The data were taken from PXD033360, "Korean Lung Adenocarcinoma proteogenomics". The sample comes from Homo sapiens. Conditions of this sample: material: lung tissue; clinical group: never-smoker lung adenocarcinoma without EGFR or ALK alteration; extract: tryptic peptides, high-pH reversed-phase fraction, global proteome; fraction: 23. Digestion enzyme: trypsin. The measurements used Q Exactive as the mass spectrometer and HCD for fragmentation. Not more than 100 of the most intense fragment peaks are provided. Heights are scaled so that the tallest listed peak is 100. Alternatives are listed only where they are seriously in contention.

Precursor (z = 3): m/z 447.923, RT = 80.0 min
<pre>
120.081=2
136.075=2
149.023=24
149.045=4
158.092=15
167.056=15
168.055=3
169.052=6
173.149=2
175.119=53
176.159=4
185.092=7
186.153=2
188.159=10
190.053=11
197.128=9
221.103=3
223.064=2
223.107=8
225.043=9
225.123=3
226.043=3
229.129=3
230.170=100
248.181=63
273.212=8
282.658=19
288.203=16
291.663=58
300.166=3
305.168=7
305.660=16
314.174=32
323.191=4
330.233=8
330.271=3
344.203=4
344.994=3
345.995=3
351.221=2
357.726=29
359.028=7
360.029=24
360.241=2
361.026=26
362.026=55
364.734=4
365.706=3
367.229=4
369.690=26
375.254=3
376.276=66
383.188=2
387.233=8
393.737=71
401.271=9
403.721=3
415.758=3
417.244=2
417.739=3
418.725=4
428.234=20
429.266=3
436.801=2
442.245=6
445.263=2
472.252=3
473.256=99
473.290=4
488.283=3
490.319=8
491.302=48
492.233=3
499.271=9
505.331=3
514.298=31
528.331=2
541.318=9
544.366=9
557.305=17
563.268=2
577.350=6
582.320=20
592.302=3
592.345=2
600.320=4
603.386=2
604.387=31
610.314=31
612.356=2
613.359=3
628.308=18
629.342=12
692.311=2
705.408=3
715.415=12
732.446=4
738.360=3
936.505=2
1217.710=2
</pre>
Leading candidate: [+229.1629]-QDHQLDK[+229.1629] - confident
Modifications: a TMT 6/10/11-plex tag on the N-terminus and a TMT 6/10/11-plex tag on K7
Chemical formula: C52[13C]8H98N14[15N]2O18
Theoretical neutral mass: 1340.7454 Da
Share of listed intensity explained: 35%
Bonds covered: 5 of 6
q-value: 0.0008
From protein: Huntingtin-interacting protein 1-related protein (HIP1R, O75146)
Location: 1050-1056
Organism: Homo sapiens
Observed mass: 1340.747 Da
Residues the ladder does not order: Q1-D2
Fragment matches: 230.170 whole tag, 305.660 b3++, 330.233 a1, 369.690 b4++, 376.276 y1, 442.245 precursor-NH3+++, 445.263 a2, 473.256 b2, 473.290 y2-H2O, 491.302 y2, 582.320 a3, 592.302 b3-H2O, 604.387 y3, 610.314 b3, 715.415 y4-NH3, 732.446 y4